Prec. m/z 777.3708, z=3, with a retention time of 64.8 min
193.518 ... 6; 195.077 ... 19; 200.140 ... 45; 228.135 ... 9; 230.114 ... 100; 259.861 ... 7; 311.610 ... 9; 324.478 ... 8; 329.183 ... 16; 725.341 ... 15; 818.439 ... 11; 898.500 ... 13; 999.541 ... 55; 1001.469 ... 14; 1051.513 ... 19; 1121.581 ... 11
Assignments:
200.14	QV-CO internal
228.14	QV internal
230.11	b2
329.18	b3
725.34	y6
999.54	b9
1001.47	y18++
Ranked matches:
- TQVQSIRGETTGTDMAETYNK (about even)

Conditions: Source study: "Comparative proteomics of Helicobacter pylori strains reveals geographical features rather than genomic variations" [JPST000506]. Conditions of this sample: organism: Helicobacter pylori. Digestion: trypsin.